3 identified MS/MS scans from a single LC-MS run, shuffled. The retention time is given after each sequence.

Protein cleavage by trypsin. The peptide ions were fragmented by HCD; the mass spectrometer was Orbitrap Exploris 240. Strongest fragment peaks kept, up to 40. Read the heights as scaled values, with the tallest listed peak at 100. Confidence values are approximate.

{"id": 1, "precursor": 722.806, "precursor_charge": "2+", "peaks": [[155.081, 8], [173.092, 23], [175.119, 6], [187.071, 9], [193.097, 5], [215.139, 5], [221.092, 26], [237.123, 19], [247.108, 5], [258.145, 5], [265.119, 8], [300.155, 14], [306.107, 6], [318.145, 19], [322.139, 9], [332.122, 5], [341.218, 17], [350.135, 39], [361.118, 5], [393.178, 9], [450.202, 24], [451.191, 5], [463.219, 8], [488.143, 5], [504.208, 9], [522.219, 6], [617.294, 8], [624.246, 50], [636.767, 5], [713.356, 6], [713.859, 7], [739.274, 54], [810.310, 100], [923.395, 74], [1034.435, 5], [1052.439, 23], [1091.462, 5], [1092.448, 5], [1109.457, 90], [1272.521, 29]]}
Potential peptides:
#1 ATYGELADC[Propionamide]C[Propionamide]EK | 99%
Fragment ions:
* 155.081 = b(2)-H2O
* 173.092 = b(2)
* 187.071 = internal GE
* 193.097 = internal YG-CO
* 221.092 = internal YG
* 237.123 = internal TY-CO
* 247.108 = internal TY-H2O
* 258.145 = y(2)-H2O
* 265.119 = internal TY
* 300.155 = internal GEL
* 318.145 = b(3)-H2O
* 322.139 = internal TYG
* 332.122 = internal YGE-H2O
* 350.135 = internal YGE
* 361.118 = internal ADC[Propionamide]
* 393.178 = b(4)
* 450.202 = y(3)
* 463.219 = internal YGEL
* 504.208 = b(5)-H2O
* 522.219 = b(5)
* 617.294 = b(6)-H2O
* 624.246 = y(4)
* 636.767 = y(10)++
* 739.274 = y(5)
* 810.310 = y(6)
* 923.395 = y(7)
* 1034.435 = y(8)-H2O
* 1052.439 = y(8)
* 1109.457 = y(9)
* 1272.521 = y(10)
Recorded at 18.1 min

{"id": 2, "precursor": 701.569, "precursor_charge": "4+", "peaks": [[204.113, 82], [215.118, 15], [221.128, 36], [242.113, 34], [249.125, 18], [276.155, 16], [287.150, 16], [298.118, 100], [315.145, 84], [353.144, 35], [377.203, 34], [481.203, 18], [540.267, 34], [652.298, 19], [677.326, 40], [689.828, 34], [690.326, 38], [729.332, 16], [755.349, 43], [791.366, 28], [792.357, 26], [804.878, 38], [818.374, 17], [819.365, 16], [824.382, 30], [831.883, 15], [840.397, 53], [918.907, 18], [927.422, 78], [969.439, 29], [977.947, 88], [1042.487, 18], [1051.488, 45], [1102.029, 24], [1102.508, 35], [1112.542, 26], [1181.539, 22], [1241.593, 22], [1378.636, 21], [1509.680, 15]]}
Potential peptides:
#1 WQQGTTFTC[Propionamide]AVMHEALHNHYTEK | 99%
Fragment ions:
* 221.128 = internal TF-CO
* 249.125 = internal TF
* 276.155 = y(2)
* 287.150 = a(2)
* 298.118 = b(2)-NH3
* 315.145 = b(2)
* 377.203 = y(3)
* 540.267 = y(4)
* 652.298 = y(16)+++
* 677.326 = y(5)
* 689.828 = y(11)++
* 690.326 = y(11)++ iso1
* 755.349 = y(12)++
* 791.366 = y(6)
* 804.878 = y(13)++
* 831.883 = y(14)-NH3++
* 840.397 = y(14)++
* 918.907 = y(15)-NH3++
* 927.422 = y(15)++
* 969.439 = y(16)-NH3++
* 977.947 = y(16)++
* 1042.487 = y(17)-H2O++
* 1051.488 = y(17)++
* 1112.542 = y(9)
* 1241.593 = y(10)
* 1378.636 = y(11)
* 1509.680 = y(12)
Recorded at 24.4 min

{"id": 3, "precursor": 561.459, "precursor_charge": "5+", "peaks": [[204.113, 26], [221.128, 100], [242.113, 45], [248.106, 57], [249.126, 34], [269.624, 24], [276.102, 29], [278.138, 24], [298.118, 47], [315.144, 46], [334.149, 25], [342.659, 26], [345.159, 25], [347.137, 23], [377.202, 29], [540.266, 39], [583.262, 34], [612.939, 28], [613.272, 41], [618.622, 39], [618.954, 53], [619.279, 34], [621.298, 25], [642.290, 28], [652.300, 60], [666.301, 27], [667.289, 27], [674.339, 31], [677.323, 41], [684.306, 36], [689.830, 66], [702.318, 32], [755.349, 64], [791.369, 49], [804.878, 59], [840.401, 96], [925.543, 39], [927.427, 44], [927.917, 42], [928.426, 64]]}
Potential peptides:
#1 WQQGTTFTC[Propionamide]AVMHEALHNHYTEK | 99%
Fragment ions:
* 248.106 = internal TC[Propionamide]-CO
* 276.102 = internal TC[Propionamide]
* 298.118 = b(2)-NH3
* 315.144 = b(2)
* 345.159 = internal C[Propionamide]AV
* 347.137 = internal TC[Propionamide]A
* 377.202 = y(3)
* 540.266 = y(4)
* 583.262 = b(5)-H2O
* 618.622 = y(15)+++
* 618.954 = y(15)+++ iso1
* 621.298 = y(10)++
* 652.300 = y(16)+++
* 677.323 = y(5)
* 684.306 = b(6)-H2O
* 689.830 = y(11)++
* 702.318 = b(6)
* 755.349 = y(12)++
* 791.369 = y(6)
* 804.878 = y(13)++
* 840.401 = y(14)++
* 927.427 = y(15)++
* 928.426 = y(7)
Recorded at 24.4 min